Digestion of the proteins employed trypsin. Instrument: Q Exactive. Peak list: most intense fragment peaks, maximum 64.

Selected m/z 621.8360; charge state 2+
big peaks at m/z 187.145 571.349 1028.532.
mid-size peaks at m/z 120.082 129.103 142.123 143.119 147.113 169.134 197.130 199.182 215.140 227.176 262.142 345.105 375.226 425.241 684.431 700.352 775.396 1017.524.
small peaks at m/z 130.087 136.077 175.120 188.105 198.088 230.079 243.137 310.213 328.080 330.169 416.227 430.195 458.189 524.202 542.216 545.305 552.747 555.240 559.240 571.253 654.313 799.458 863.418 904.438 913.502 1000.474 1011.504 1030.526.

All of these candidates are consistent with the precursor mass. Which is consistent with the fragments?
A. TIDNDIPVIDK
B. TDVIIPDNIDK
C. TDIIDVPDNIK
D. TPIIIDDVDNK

Option A. Matches (b and y ions) = 11 for A, 3 for B, 3 for C and 1 for D.

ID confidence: 99%
Annotation: 129.10 [y1-H2O] | 130.09 [y1-NH3] | 147.11 [y1] | 187.15 [a2] | 197.13 [b2-H2O] | 215.14 [b2] | 230.08 [int(DN)] | 262.14 [y2] | 310.21 [int(IPV)] | 330.17 [b3] | 345.11 [int(DND)] | 375.23 [y3] | 425.24 [int(DIPV)] | 458.19 [int(IDND)] | 542.22 [b5-NH3] | 559.24 [b5] | 571.35 [y5] | 654.31 [b6-H2O] | 684.43 [y6] | 799.46 [y7] | 913.50 [y8] | 1011.50 [y9-NH3] | 1028.53 [y9]